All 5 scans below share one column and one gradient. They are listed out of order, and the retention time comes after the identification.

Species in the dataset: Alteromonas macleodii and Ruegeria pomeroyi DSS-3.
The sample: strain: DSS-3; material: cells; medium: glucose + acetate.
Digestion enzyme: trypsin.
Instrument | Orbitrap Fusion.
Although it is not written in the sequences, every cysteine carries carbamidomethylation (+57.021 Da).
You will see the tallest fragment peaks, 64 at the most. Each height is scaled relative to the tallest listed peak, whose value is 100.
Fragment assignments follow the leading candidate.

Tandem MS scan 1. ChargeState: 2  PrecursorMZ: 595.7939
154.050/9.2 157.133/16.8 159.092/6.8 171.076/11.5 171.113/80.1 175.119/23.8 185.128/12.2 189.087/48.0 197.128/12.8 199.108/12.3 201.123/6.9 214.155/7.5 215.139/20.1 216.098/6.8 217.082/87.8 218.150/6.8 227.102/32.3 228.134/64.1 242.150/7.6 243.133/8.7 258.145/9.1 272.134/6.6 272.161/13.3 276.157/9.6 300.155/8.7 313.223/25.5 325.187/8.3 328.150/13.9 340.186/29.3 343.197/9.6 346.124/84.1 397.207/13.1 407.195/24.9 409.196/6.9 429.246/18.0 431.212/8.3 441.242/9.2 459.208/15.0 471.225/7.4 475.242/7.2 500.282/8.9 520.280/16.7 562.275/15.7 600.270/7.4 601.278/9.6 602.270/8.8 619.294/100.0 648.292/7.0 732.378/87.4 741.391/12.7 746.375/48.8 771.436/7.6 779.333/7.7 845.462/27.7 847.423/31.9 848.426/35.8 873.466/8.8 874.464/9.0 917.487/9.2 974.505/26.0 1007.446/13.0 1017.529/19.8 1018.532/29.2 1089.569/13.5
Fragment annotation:
175.119	y1
475.242	y3
562.275	y4
619.294	y5
732.378	y6
845.462	y7
974.505	y8
217.082	b2
346.124	b3
459.208	b4
272.134	y2-NH3
601.278	y5-H2O
602.270	y5-NH3
189.087	a2
431.212	a4
215.139	internal-EI-CO
243.133	internal-EI
258.145	internal-IGS
159.092	imm(W)
Top candidate: SEEIIGSWNR (confidence 99%)
Likely co-fragmented peptide: VAGITPEIMEK (2+), giving b2 171.113, b3 228.134, y2 276.157, y3 407.195, y4 520.280, y6 746.375, y7 847.423, y9 1017.529
Retention time: 75.5 min

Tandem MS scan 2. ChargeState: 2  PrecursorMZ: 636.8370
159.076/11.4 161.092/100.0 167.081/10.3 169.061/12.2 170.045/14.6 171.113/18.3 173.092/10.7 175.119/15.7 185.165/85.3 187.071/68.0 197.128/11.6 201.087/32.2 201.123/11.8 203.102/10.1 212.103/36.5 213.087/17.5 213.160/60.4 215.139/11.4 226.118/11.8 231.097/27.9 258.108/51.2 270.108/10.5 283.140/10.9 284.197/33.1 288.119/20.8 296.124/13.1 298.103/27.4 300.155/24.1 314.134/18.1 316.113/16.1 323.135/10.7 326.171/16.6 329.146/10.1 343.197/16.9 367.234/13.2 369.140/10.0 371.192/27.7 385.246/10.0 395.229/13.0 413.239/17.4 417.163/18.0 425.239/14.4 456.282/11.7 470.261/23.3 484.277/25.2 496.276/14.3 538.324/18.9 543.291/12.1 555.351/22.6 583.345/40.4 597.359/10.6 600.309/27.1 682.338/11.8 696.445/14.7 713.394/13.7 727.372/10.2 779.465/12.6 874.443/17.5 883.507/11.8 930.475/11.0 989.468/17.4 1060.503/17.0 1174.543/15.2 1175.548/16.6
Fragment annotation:
161.092	y2
989.468	y10
213.160	b2
284.197	b3
413.239	b4
470.261	b5
583.345	b6
329.146	y4-H2O
395.229	b4-H2O
779.465	b8-H2O
185.165	a2
385.246	a4
555.351	a6
258.108	internal-AEG
270.108	internal-TEG-H2O
288.119	internal-TEG
298.103	internal-EGE-H2O
300.155	internal-VAE
316.113	internal-EGE
371.192	internal-AEGL
417.163	internal-TEGE
Top candidate: LVAEGLLTEGEAA (confidence 99%)
Retention time: 96.1 min

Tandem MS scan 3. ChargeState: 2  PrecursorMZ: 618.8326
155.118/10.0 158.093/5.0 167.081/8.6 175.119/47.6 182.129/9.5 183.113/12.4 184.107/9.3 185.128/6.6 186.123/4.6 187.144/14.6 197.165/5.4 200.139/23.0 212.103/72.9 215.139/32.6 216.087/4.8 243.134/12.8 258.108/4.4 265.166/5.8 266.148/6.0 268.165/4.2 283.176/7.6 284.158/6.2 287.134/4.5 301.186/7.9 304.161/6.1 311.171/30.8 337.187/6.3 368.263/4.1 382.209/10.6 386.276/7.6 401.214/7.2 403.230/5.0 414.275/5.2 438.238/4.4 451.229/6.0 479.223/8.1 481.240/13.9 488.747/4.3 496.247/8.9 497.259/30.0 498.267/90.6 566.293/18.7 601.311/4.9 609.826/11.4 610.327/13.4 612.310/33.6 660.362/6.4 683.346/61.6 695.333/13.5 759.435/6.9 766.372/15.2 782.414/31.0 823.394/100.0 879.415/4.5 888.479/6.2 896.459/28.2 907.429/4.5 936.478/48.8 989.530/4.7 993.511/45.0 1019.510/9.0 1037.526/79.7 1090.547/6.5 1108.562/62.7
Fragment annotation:
175.119	y1
304.161	y2
403.230	y3
566.293	y4
695.333	y5
766.372	y6
823.394	y7
936.478	y8
1037.526	y9
1108.562	y10
200.139	b2
301.186	b3
414.275	b4
158.093	y1-NH3
287.134	y2-NH3
1019.510	y9-H2O
1090.547	y10-H2O
182.129	b2-H2O
183.113	b2-NH3
283.176	b3-H2O
284.158	b3-NH3
386.276	a4
609.826	p-H2O 2+
187.144	internal-TL-CO
215.139	internal-TL
258.108	internal-GAE
610.327	p-H2O 2+ 13C
Top candidate: KATLGAEYVER (confidence 99%)
Likely co-fragmented peptide: LEPNVANPPER (2+), giving b2 243.134, y3 401.214, y4 498.267, y5 612.310, y6 683.346, y7 782.414, y8 896.459, y9 993.511
Retention time: 48.6 min

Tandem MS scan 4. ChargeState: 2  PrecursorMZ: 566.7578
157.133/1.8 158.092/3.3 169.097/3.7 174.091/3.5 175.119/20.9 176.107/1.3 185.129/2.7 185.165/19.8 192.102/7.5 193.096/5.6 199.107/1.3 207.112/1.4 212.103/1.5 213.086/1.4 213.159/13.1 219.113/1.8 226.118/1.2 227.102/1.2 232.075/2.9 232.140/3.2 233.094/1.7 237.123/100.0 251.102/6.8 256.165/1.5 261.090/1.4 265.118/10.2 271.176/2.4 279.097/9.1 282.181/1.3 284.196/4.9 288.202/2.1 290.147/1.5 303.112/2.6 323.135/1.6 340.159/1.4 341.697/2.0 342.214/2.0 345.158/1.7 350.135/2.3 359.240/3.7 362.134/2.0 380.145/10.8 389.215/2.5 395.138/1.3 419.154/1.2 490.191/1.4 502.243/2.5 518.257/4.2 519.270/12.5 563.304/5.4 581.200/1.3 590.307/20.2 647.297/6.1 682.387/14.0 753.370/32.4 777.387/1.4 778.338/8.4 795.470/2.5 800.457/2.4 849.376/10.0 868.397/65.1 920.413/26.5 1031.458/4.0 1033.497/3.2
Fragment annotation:
175.119	y1
288.202	y2
359.240	y3
519.270	y4
590.307	y5
753.370	y6
868.397	y7
1031.458	y8
265.118	b2
380.145	b3
158.092	y1-NH3
271.176	y2-NH3
342.214	y3-NH3
502.243	y4-NH3
362.134	b3-H2O
237.123	a2
157.133	internal-AL-CO
185.129	internal-AL
232.075	internal-AC
251.102	internal-YD-CO
279.097	internal-YD
303.112	internal-ACA
345.158	internal-CAL
350.135	internal-DYA
395.138	internal-YAC
Top candidate: TYDYACALR (confidence 99%)
Retention time: 67.1 min

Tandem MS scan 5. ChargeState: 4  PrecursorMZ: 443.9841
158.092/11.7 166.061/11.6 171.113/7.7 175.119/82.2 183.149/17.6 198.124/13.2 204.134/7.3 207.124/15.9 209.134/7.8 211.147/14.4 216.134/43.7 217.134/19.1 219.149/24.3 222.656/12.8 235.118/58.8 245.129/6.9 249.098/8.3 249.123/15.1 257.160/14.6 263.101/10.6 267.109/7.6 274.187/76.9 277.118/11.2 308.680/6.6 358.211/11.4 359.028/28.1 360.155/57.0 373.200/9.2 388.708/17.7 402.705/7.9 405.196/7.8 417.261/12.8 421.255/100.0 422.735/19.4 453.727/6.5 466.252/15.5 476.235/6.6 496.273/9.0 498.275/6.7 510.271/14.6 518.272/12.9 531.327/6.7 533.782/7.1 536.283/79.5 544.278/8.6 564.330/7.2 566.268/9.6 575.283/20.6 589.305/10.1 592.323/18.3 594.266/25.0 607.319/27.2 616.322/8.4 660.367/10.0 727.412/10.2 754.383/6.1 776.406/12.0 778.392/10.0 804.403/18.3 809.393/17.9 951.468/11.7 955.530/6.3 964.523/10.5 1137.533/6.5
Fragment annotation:
175.119	y1
274.187	y2
421.255	y3
536.283	y4
607.319	y5
754.383	y6
964.523	y8
216.134	b2
575.283	b5
809.393	b7
405.196	b7 2+
453.727	b8 2+
510.271	b9 2+
158.092	y1-NH3
257.160	y2-NH3
518.272	y4-H2O
589.305	y5-H2O
198.124	b2-H2O
207.124	internal-PH-CO
217.134	internal-PF-CO
235.118	internal-PH
245.129	internal-PF
263.101	internal-FD
358.211	internal-PLF
360.155	internal-PFD
544.278	internal-PLFAD
592.323	internal-PHPLF
594.266	internal-PFDPH
Top candidate: SKPFDPHPLFADFVR (confidence 99%)
Retention time: 103.4 min